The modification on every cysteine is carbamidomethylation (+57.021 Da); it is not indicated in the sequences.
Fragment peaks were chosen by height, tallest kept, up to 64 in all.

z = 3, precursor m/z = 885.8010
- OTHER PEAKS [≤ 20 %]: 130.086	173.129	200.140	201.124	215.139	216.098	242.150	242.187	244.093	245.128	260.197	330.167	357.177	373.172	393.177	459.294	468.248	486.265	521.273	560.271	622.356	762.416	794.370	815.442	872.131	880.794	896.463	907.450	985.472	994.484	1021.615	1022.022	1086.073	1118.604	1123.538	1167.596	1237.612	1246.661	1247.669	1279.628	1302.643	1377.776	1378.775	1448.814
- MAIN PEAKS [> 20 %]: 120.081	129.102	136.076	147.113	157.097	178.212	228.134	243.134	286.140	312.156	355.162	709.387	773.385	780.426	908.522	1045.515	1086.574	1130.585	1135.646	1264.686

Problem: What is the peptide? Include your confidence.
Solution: [+42.0106]-LESIKNSTEYAIENLKASYAQIK
P(correct): 0.95

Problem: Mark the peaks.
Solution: 129.102 is y1-H2O; 136.076 is Imm-Y; 780.426 is y7; 908.522 is y8; 1264.686 is y11; 147.113 is y1; 1086.574 is y19++ isotope; 709.387 is y6; 312.156 is int(ESI-H2O); 1135.646 is y10; 130.086 is y1-NH3; 242.187 is y2-H2O; 260.197 is y2; 1378.775 is y12 isotope; 1086.073 is y19++; 459.294 is y4; 1448.814 is y13; 1377.776 is y12; 1247.669 is y11-NH3; 762.416 is y7-H2O; 1022.022 is y18++; 393.177 is int(ASYA); 357.177 is int(IEN); 622.356 is y5; 330.167 is int(ESI)

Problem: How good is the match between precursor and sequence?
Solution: A theoretical m/z of 885.8007 puts the error at +0.3 ppm.

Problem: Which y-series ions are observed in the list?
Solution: y1, y2, y4, y5, y6, y7, y8, y10, y11, y12, y13, y18 and y19.